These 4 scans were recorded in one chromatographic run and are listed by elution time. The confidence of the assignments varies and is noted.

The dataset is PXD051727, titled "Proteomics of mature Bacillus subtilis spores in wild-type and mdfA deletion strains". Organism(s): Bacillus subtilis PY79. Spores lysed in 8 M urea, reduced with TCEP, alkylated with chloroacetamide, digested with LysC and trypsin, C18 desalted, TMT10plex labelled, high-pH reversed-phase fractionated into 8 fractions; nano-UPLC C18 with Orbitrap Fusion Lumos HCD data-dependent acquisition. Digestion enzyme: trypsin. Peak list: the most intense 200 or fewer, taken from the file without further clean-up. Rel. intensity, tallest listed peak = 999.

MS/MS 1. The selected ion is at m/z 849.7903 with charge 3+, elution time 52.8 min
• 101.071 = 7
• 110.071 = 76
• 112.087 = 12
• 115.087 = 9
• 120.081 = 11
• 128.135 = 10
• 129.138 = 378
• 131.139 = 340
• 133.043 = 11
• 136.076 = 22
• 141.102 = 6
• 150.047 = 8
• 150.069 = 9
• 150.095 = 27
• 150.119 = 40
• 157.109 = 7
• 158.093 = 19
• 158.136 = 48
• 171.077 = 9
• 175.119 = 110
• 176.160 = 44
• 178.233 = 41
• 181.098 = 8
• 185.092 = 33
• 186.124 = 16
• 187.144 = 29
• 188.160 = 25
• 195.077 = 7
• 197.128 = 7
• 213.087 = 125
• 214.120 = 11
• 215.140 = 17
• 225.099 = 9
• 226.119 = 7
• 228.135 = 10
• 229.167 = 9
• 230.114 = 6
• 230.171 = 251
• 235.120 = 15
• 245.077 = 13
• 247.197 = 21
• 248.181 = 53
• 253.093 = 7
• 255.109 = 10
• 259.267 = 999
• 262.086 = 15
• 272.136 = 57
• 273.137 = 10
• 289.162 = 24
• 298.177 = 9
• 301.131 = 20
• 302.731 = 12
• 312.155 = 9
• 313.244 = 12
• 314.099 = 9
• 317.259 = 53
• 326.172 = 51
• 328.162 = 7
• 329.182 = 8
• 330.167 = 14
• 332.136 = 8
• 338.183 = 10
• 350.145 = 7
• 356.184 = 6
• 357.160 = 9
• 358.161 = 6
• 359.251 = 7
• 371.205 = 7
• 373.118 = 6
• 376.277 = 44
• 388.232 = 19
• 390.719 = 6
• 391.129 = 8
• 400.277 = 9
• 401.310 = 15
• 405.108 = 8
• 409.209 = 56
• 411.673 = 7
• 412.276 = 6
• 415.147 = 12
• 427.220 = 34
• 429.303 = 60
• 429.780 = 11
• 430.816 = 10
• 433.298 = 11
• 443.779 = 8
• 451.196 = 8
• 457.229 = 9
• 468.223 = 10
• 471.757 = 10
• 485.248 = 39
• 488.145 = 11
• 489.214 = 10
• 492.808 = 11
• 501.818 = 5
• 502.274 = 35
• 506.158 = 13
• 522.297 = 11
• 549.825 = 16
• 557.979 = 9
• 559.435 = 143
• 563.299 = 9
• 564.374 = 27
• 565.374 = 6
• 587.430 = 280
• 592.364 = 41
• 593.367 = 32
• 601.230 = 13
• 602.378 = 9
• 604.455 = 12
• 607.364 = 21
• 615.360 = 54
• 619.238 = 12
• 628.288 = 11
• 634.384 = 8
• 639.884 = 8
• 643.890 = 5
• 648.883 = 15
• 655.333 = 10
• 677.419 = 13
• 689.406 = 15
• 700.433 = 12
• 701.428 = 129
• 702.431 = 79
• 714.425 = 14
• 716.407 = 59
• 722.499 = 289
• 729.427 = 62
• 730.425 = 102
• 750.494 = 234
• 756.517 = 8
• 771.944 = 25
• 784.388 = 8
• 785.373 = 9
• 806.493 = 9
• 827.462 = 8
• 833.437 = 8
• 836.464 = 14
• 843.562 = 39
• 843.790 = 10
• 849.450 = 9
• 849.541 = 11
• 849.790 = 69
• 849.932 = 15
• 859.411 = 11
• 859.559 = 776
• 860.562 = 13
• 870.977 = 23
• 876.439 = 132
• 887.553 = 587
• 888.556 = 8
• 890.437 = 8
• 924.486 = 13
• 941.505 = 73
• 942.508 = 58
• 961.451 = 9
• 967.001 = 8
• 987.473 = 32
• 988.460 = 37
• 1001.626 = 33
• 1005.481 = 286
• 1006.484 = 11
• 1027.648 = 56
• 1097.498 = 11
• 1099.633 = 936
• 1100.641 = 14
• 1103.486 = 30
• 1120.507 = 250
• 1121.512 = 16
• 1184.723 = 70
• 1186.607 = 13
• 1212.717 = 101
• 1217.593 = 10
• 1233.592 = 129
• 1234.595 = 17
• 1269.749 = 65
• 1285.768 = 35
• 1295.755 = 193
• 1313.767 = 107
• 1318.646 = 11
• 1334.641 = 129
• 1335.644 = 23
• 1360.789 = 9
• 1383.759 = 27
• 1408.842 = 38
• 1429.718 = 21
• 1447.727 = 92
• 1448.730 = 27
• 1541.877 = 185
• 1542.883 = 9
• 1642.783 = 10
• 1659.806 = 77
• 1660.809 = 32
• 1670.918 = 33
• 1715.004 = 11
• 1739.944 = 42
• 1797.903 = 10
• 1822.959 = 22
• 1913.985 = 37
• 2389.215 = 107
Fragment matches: 175.12: y1 +R | 289.16: y2 +N | 388.23: y3 +V | 502.27: y4 +N | 615.36: y5 +L | 716.41: y6 +T | 876.44: y7 +C[Carbamidomethyl] | 1005.48: y8 +E | 1120.51: y9 +D | 1233.59: y10 +I | 1334.64: y11 +T | 1447.73: y12 +L | 1659.81: y14 +PD | 587.43: b1 +[TMT6plex]-K[TMT6plex] | 750.49: b2 +Y | 887.55: b3 +H | 492.81: b4²⁺ +P | 1099.63: b5 +D | 1212.72: b6 +L | 1313.77: b7 +T | 1541.88: b9 +ID | 1670.92: b10 +E | 157.11: y1-H2O | 158.09: y1-NH3 | 272.14: y2-NH3 | 371.21: y3-NH3 | 485.25: y4-NH3 | 859.41: y7-NH3 | 987.47: y8-H2O | 988.46: y8-NH3 | 1103.49: y9-NH3 | 1429.72: y12-H2O | 1642.78: y14-NH3 | 1295.76: b7-H2O | 1408.84: b8-H2O | 1913.99: b12-H2O | 559.44: a1 | 722.50: a2 | 859.56: a3 | 1184.72: a6 | 1285.77: a7 | 849.45: p³⁺ | 185.09: int(PD-CO) | 186.12: int(NV-CO) | 187.14: int(LT-CO) | 197.13: int(LT-H2O) | 213.09: int(PD) | 214.12: int(NV) | 215.14: int(LT) | 228.14: int(LN) | 235.12: int(HP) | 245.08: int(DE) | 262.09: int(C[Carbamidomethyl]T) | 273.14: int(YH-CO) | 301.13: int(YH) | 312.16: int(DLT-H2O) | 326.17: int(PDL) | 328.16: int(NVN) | 329.18: int(TLN) | 330.17: int(DLT) | 350.15: int(HPD) | 358.16: int(IDE) | 373.12: int(EC[Carbamidomethyl]T-H2O) | 391.13: int(EC[Carbamidomethyl]T) | 405.11: int(DEC[Carbamidomethyl]) | 427.22: int(PDLT) | 489.21: int(C[Carbamidomethyl]TLN) | 506.16: int(DEC[Carbamidomethyl]T) | 655.33: int(PDLTID) | 110.07: immonium H | 112.09: immonium R-NH3 | 133.04: immonium C(cam) | 136.08: immonium Y | 230.17: cleaved tag | 128.14: reporter | 129.14: reporter | 131.14: reporter | 849.79: p³⁺+i | 860.56: a3+i | 888.56: b3+i | 1006.48: y8+i | 1100.64: b5+i | 1121.51: y9+i | 1234.60: y10+i | 1335.64: y11+i | 1448.73: y12+i | 1542.88: b9+i | 1660.81: y14+i
Interpretation: [TMT6plex]-K[TMT6plex]YHPDLTIDEC[Carbamidomethyl]TLNVNR isolated at M+1 0.99

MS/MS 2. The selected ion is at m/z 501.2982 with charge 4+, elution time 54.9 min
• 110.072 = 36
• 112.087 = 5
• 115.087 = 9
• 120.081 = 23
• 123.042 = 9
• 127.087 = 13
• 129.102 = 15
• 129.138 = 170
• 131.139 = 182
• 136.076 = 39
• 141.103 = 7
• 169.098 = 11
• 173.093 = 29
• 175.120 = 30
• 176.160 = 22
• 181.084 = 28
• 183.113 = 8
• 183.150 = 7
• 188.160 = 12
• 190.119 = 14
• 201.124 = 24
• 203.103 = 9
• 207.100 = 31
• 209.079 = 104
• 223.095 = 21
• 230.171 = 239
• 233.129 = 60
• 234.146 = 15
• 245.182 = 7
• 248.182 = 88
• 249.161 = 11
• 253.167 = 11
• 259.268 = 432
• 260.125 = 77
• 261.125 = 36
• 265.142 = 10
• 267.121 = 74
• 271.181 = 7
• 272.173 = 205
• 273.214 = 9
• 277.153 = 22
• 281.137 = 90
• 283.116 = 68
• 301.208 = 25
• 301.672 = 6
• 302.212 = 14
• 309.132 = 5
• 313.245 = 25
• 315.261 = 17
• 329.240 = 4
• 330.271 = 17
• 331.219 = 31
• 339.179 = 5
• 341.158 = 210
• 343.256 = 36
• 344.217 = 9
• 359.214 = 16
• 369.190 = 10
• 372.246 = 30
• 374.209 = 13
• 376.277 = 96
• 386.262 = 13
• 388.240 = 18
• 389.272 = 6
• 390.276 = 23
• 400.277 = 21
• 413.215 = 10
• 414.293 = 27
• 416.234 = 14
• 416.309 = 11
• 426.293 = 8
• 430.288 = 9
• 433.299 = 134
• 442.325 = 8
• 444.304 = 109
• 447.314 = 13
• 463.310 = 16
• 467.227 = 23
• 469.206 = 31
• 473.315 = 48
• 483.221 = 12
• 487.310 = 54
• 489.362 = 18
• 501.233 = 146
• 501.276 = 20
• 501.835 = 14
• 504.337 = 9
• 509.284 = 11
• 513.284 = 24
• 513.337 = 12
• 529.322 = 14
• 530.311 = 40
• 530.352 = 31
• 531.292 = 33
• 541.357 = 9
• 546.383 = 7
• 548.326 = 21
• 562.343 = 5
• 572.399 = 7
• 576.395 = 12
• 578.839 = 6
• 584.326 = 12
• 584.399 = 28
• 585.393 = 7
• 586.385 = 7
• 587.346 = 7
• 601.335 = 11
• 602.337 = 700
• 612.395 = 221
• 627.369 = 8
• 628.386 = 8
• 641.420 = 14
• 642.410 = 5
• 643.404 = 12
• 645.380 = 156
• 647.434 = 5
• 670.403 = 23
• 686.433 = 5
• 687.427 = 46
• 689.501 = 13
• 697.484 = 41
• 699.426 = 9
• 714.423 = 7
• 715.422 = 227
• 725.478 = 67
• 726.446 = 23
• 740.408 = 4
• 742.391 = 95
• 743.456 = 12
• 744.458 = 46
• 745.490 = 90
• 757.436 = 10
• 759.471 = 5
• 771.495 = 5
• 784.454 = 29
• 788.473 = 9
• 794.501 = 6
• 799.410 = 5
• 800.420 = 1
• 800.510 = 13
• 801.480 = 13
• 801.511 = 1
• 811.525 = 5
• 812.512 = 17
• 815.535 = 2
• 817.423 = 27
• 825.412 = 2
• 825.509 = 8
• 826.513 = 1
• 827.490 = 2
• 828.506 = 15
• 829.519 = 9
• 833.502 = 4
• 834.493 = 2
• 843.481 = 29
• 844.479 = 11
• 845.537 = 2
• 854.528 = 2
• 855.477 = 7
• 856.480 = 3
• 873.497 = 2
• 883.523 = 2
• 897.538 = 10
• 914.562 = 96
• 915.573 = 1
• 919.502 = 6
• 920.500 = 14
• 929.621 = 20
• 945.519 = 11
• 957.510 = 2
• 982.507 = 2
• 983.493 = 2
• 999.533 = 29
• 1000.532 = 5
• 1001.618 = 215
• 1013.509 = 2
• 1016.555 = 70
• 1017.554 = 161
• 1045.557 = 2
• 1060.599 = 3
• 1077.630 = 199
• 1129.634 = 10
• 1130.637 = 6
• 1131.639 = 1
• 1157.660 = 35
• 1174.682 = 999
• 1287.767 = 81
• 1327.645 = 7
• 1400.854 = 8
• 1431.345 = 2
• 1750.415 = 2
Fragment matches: 376.28: y1 +K[TMT6plex] | 433.30: y2 +G | 548.33: y3 +D | 645.38: y4 +P | 801.48: y5 +R | 914.56: y6 +L | 1077.63: y7 +Y | 1174.68: y8 +P | 1287.77: y9 +L | 1400.85: y10 +I | 487.31: b2 +K[TMT6plex]E | 602.34: b3 +D | 301.67: b3²⁺ | 715.42: b4 +I | 828.51: b5 +L | 530.31: y3-H2O | 627.37: y4-H2O | 784.45: y5-NH3 | 897.54: y6-NH3 | 1060.60: y7-NH3 | 1157.66: y8-NH3 | 578.84: y8-H2O²⁺ | 584.33: b3-H2O | 670.40: b9-H2O²⁺ | 330.27: a1 | 687.43: a4 | 800.51: a5 | 233.13: int(PY-CO) | 261.13: int(PY) | 369.19: int(RPD) | 374.21: int(LPY) | 742.39: int(PYLRPD) | 112.09: immonium R-NH3 | 136.08: immonium Y | 230.17: cleaved tag | 129.14: reporter | 131.14: reporter | 801.51: a5+i | 915.57: y6+i
Interpretation: K[TMT6plex]EDILPYLRPDGK[TMT6plex] 0.75; [TMT6plex]-KEDILPYLRPDGK[TMT6plex] 0.25
The site of the modification is ambiguous.

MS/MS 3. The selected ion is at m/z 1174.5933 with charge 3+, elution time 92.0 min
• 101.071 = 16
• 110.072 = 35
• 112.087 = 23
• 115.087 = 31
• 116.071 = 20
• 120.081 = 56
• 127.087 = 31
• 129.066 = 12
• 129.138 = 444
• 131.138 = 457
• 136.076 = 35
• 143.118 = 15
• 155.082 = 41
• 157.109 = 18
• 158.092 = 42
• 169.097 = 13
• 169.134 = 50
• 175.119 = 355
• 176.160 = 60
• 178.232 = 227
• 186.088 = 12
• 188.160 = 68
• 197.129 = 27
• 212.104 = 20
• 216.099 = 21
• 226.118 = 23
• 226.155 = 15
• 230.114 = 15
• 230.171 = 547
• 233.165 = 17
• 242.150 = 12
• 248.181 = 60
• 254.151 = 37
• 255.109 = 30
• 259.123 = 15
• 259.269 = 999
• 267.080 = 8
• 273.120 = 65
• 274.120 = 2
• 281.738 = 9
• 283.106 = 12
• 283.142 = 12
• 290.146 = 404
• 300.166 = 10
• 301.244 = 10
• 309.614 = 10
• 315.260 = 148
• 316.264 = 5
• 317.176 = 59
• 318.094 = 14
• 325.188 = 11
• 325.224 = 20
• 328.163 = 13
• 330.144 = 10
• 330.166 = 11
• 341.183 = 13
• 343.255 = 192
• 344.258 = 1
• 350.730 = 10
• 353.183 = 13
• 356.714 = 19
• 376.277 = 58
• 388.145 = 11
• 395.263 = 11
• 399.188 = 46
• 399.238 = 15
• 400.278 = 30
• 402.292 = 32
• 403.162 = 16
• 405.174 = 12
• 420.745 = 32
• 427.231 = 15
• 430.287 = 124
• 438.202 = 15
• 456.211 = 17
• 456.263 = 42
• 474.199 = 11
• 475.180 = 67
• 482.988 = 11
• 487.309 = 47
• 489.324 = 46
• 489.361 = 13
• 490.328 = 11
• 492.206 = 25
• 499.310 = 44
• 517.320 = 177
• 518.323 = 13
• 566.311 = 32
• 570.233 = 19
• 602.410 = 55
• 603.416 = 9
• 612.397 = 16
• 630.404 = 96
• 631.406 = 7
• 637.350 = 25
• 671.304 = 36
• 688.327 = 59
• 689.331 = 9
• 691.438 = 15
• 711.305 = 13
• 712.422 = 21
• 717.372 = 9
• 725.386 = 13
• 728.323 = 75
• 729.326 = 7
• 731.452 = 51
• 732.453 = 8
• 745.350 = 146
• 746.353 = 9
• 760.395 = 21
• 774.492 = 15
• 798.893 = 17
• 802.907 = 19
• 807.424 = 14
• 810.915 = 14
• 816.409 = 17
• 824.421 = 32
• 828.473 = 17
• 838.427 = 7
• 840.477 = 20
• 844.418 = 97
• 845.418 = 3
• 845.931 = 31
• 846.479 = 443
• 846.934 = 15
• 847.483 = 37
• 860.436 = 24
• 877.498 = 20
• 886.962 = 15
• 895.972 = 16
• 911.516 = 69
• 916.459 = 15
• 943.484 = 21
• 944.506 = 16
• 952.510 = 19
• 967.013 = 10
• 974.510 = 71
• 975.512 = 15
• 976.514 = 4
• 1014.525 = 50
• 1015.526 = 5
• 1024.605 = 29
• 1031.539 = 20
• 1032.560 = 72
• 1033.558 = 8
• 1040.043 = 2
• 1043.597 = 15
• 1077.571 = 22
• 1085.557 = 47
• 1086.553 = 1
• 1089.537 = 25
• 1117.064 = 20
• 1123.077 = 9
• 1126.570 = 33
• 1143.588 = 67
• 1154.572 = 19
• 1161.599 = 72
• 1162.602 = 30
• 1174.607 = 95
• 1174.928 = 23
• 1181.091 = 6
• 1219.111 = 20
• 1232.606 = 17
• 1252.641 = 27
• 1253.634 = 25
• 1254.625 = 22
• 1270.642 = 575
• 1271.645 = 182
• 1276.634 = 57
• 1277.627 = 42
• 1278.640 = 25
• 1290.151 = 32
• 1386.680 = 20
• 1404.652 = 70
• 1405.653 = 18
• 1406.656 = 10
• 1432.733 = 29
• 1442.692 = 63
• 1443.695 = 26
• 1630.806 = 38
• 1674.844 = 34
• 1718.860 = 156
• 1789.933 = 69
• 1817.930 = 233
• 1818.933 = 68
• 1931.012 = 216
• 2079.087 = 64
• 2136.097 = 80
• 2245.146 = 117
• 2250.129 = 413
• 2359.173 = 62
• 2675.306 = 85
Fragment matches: 175.12: y1 +R | 290.15: y2 +D | 405.17: y3 +D | 492.21: y4 +S | 688.33: y6 +PV | 745.35: y7 +G | 844.42: y8 +V | 943.48: y9 +V | 1014.53: y10 +A | 1085.56: y11 +A | 1270.64: y14 +GAG | 1442.69: y16 +GD | 2359.17: y24 | 343.26: b1 +[TMT6plex]-L | 430.29: b2 +S | 517.32: b3 +S | 630.40: b4 +I | 731.45: b5 +T | 846.48: b6 +D | 1032.56: b7 +W | 1161.60: b8 +E | 1276.63: b9 +D | 1432.73: b10 +R | 824.42: b12²⁺ +NT | 1718.86: b13 +A | 1817.93: b14 +V | 1931.01: b15 +L | 2250.13: b18 +FGD | 157.11: y1-H2O | 158.09: y1-NH3 | 273.12: y2-NH3 | 388.15: y3-NH3 | 474.20: y4-H2O | 475.18: y4-NH3 | 671.30: y6-NH3 | 728.32: y7-NH3 | 1252.64: y14-H2O | 499.31: b3-H2O | 612.40: b4-H2O | 828.47: b6-H2O | 1143.59: b8-H2O | 1630.81: b12-NH3 | 1117.06: b18-NH3²⁺ | 1181.09: b20-NH3²⁺ | 315.26: a1 | 402.29: a2 | 489.32: a3 | 602.41: a4 | 1789.93: a14 | 101.07: int(GA-CO) | 127.09: int(GP-CO) | 129.07: int(GA) | 155.08: int(GP) | 169.13: int(PV-CO) | 186.09: int(GAG) | 197.13: int(PV) | 216.10: int(NT) | 242.15: int(AAV) | 254.15: int(VGP) | 318.09: int(SDD) | 330.17: int(ITD) | 341.18: int(GPVS) | 399.19: int(PVSD) | 403.16: int(TDW) | 112.09: immonium R-NH3 | 120.08: immonium F | 230.17: cleaved tag | 129.14: reporter | 131.14: reporter | 316.26: a1+i | 344.26: b1+i | 490.33: a3+i | 518.32: b3+i | 603.42: a4+i | 631.41: b4+i | 689.33: y6+i | 729.33: y7-NH3+i | 732.45: b5+i | 746.35: y7+i | 845.42: y8+i | 847.48: b6+i | 1015.53: y10+i | 1033.56: b7+i | 1086.55: y11+i | 1162.60: b8+i | 1253.63: y14-H2O+i | 1271.65: y14+i | 1277.63: b9+i | 1278.64: b9+2i | 1443.70: y16+i | 1818.93: b14+i
Interpretation: [TMT6plex]-LSSITDWEDRNTAVLFGDGAGAAVVGPVSDDR isolated at M+2 0.99

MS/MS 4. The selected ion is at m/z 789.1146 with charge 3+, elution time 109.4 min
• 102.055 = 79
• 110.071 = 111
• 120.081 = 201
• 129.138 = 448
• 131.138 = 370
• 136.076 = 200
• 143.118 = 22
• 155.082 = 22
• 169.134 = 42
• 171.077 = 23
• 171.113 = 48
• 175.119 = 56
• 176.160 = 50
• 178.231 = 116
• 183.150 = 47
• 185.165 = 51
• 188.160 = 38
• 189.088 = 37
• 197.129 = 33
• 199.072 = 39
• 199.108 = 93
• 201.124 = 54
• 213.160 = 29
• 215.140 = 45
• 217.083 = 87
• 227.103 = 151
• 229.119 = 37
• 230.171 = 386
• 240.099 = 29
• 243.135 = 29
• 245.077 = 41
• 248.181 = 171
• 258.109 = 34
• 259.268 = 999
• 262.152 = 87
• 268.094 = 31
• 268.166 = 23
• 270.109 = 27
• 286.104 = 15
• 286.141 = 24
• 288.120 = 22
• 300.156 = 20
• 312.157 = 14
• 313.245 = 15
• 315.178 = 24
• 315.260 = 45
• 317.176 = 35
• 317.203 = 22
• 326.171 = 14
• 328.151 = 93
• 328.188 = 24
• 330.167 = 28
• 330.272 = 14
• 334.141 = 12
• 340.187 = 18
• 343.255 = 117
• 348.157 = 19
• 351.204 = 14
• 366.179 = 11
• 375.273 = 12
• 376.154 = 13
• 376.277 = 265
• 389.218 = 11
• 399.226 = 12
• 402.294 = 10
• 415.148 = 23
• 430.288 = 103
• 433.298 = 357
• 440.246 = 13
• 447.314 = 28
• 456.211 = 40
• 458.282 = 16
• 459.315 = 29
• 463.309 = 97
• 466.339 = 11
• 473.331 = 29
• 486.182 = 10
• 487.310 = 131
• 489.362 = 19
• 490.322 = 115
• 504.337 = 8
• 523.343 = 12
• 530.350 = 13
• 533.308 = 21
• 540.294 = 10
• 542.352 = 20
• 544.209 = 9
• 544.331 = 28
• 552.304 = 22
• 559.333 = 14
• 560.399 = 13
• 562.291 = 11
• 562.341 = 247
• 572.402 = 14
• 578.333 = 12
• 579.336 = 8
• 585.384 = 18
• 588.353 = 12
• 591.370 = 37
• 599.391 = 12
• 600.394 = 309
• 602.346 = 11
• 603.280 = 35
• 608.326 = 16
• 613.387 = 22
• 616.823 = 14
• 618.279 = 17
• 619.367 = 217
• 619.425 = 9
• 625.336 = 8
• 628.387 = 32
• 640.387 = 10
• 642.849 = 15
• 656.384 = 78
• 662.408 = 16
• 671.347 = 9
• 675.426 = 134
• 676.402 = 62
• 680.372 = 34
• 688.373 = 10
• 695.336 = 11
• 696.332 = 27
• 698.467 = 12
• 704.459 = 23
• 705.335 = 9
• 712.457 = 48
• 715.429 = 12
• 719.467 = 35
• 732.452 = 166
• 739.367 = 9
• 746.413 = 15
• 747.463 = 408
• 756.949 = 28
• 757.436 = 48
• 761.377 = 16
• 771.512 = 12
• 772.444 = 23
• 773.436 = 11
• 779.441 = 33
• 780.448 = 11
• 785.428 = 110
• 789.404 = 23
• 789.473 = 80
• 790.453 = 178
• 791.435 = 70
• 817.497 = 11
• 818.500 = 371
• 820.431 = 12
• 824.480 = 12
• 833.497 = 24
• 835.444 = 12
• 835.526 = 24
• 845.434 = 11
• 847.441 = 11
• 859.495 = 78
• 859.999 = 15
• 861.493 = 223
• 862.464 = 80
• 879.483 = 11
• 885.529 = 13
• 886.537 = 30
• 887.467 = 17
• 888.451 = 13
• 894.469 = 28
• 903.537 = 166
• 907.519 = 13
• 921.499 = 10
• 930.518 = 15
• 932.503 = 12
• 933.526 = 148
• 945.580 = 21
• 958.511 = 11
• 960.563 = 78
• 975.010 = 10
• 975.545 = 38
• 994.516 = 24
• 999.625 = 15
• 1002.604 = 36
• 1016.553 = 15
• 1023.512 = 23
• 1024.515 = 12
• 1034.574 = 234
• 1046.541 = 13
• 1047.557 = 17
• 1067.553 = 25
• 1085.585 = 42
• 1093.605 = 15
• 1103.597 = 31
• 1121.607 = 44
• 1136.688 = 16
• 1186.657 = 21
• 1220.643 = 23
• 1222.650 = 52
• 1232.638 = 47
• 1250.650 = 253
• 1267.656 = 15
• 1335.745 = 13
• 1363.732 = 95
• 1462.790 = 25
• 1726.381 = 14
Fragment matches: 376.28: y1 +K[TMT6plex] | 433.30: y2 +G | 562.34: y3 +E | 675.43: y4 +L | 903.54: y6 +ID | 1002.60: y7 +V | 317.20: b1 +[TMT6plex]-S | 487.31: b3 +GL | 600.39: b4 +L | 747.46: b5 +F | 818.50: b6 +A | 933.53: b7 +N[Deamidated] | 1034.57: b8 +T | 1121.61: b9 +S | 1250.65: b10 +E | 1363.73: b11 +L | 544.33: y3-H2O | 772.44: y5-H2O | 885.53: y6-H2O | 1103.60: b9-H2O | 1232.64: b10-H2O | 459.32: a3 | 572.40: a4 | 719.47: a5 | 1093.61: a9 | 1222.65: a10 | 1335.75: a11 | 270.11: int(AN[Deamidated]T-H2O) | 288.12: int(AN[Deamidated]T) | 300.16: int(LEG) | 312.16: int(SEL-H2O) | 328.19: int(VID) | 330.17: int(SEL) | 334.14: int(FAN[Deamidated]) | 102.06: immonium E | 120.08: immonium F | 230.17: cleaved tag | 129.14: reporter | 131.14: reporter
Interpretation: [TMT6plex]-SGLLFAN[Deamidated]TSELVIDLEGK[TMT6plex] 0.99